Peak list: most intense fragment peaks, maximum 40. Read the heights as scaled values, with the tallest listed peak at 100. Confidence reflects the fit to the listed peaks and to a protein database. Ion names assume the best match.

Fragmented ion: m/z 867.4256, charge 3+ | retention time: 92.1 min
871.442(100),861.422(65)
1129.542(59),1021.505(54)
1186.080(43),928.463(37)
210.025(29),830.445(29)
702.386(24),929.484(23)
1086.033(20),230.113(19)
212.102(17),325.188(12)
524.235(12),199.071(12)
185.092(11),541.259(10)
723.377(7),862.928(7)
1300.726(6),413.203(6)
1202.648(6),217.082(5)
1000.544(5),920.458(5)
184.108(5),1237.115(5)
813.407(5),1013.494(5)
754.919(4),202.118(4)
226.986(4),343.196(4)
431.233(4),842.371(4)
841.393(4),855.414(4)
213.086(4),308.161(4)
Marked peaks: 431.233 y3, 702.386 y6, 830.445 y7, 1000.544 y9, 723.377 y12^2, 871.442 y15^2, 928.463 y16^2, 1021.505 y17^2, 1086.033 y18^2, 1129.542 y19^2, 1186.080 y20^2, 230.113 b2, 343.196 b3, 813.407 y7-17, 862.928 y15-17^2, 212.102 b2-18, 213.086 b2-17, 325.188 b3-18, 413.203 b4-17, 541.259 b5-18, 841.393 b7-18, 842.371 b7-17, 202.118 a2, 861.422 precursor-18^3, 199.071 internal SE-18, 217.082 internal SE
What it could be: {"QTLSEWNPAQREC[Carbamidomethyl]AVQGTLQQR": "99%"}
Mods: carbamidomethylation on C13; Explained intensity: 82%; Bond coverage: 11 of 21; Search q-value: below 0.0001; From protein: Pyoverdine synthetase D (pvdD, Q9I182); Protein's organism: Pseudomonas aeruginosa; Precursor neutral mass: 2599.255 Da

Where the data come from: Source organism: Pseudomonas aeruginosa PAO1. Sample details: strain: PAO1; material: cell lysate; medium: iron-starvation medium. Protease for the digest: trypsin. Acquisition was done on Q Exactive.